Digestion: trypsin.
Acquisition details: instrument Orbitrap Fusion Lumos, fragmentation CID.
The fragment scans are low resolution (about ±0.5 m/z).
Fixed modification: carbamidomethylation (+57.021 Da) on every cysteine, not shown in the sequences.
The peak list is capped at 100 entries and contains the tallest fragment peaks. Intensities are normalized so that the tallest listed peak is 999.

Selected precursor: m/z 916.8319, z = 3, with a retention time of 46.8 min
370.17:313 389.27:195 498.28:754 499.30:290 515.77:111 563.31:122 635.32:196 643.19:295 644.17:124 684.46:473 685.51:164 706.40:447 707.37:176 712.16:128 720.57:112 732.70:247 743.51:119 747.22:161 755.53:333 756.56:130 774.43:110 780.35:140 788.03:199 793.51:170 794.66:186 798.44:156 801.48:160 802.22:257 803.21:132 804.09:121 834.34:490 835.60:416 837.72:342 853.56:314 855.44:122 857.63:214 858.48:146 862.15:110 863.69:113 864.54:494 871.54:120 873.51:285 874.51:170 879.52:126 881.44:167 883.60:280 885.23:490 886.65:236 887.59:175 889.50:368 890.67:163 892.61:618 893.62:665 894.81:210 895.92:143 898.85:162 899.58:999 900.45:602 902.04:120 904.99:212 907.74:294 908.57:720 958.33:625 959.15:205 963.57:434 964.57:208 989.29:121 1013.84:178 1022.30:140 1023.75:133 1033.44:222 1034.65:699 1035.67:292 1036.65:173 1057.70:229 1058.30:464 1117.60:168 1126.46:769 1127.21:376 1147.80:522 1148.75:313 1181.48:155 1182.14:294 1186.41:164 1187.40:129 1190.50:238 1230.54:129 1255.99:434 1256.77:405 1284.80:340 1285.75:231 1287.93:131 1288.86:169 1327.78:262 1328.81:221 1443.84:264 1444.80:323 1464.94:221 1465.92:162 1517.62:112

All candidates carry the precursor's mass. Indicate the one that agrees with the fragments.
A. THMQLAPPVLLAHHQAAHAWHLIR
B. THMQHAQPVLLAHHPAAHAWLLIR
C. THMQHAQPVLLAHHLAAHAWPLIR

Candidate C, THMQHAQPVLLAHHLAAHAWPLIR.

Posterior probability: 0.99
Interpreted peaks: 1126.46 -> y20^2 or b20^2, 498.28 -> b4, 1034.65 -> y9, 893.62 -> b16^2, 958.33 -> y17^2, 892.61 -> y7, 1147.80 -> y10, 834.34 -> b7, 684.46 -> y5, 706.40 -> b6, 1255.99 -> y22^2, 963.57 -> y8, 837.72 -> y22^3, 1284.80 -> y11, 755.53 -> y6, 1148.75 -> y10 isotope, 370.17 -> b3, 1035.67 -> y9 isotope, 499.30 -> b4 isotope, 1327.78 -> b12, 1190.50 -> y21^2, 1285.75 -> y11 isotope, 1057.70 -> y19^2, 1033.44 -> b19^2, 1328.81 -> b12 isotope, 964.57 -> y8 isotope, 635.32 -> b5, 707.37 -> b6 isotope, 685.51 -> y5 isotope, 747.22 -> y13^2, 801.48 -> b14^2, 1022.30 -> y18^2, 1287.93 -> b23^2, 756.56 -> y6 isotope, 515.77 -> b9^2